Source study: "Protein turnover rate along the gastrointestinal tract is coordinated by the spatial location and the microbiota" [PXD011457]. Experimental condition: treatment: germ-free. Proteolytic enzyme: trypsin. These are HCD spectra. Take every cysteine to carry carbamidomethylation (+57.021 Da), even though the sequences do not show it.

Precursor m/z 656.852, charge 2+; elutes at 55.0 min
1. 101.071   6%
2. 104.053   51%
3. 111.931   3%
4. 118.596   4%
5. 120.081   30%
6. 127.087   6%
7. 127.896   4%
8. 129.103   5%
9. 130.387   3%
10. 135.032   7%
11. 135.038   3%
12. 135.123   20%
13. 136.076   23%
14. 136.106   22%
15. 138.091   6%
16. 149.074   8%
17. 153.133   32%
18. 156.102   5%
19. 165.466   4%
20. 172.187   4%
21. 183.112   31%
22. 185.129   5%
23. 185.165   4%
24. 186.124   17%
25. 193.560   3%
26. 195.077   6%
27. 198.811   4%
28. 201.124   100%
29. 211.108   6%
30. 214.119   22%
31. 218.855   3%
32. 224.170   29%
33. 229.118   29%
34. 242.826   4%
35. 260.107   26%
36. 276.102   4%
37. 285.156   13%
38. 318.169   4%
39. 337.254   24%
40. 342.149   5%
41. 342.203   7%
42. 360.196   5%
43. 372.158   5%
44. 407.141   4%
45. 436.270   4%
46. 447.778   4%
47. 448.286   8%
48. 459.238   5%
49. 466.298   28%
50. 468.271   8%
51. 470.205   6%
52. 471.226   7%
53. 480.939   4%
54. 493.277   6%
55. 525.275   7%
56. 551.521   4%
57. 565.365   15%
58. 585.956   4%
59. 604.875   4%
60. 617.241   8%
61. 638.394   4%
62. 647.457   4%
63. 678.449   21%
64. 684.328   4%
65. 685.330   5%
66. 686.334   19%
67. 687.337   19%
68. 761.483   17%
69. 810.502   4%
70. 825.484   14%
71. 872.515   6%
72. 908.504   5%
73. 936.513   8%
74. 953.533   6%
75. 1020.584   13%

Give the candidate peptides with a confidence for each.
EVMQM(+15.99)LVELAK(+6.02)
Confidence: 0.99

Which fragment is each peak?
a2 201.124
imm M 104.053
y1 153.133
b2 229.118
y2 224.170
y4 466.298
int. MQ 260.107
y3 337.254
y1-NH3 136.106
y6 678.449
y1-H2O 135.123
y7-CH4SO 761.483
y5 565.365
y7 825.484
y9-CH4SO 1020.584
y8-NH3 936.513
y4-H2O 448.286
y8-H2O^2+ 468.271
b5-H2O 617.241
int. LVE 342.203
imm Q 101.071
b2-H2O 211.108
b4-H2O 470.205
int. LA 185.129
int. M(+15.99)LV 360.196
b3-H2O 342.149
int. QM(+15.99) 276.102
int. MQM(+15.99) 407.141

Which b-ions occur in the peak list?
b2.